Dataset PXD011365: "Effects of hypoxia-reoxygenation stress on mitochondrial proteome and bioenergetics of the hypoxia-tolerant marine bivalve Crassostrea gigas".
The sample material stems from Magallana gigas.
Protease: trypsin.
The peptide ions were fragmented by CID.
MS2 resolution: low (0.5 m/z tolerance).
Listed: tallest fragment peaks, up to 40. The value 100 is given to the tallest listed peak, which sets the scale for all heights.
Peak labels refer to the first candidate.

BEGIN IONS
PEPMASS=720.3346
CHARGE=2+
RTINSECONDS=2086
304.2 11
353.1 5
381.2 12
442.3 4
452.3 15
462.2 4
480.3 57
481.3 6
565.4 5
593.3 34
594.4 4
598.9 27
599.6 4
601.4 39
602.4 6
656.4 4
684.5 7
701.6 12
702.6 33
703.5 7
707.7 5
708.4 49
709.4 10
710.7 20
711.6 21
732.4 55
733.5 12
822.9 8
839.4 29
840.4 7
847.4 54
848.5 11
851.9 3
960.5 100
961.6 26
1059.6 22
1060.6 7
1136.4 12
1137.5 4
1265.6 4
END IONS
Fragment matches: y2 +ER = 304.2 | y5 +PAE = 601.4 | y6 +M = 732.4 | y7 +D = 847.4 | y8 +I = 960.5 | y9 +V = 1059.6 | y10^2 +H = 598.9 | b4 = 381.2 | b5 +V = 480.3 | b6 +I = 593.3 | b7 +D = 708.4 | b8 +M = 839.4 | b11 +PAE = 1136.4 | b12 +E = 1265.6 | b5-18 = 462.2 | a4 = 353.1 | a5 = 452.3 | a6 = 565.4 | precursor-18^2 = 711.6 | b5 13C = 481.3 | b6 13C = 594.4 | y5 13C = 602.4 | b7 13C = 709.4 | y6 13C = 733.5 | b8 13C = 840.4 | y7 13C = 848.5 | y8 13C = 961.6 | y9 13C = 1060.6 | b11 13C = 1137.5
Peptide: GGEHVIDMPAEER
Certainty: 0.99
Next best: none
Molecular formula: C59H94N18O22S | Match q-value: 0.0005 | Observed mass: 1438.655 Da | Order not fixed by the main ion series: G1-E3, P9-E11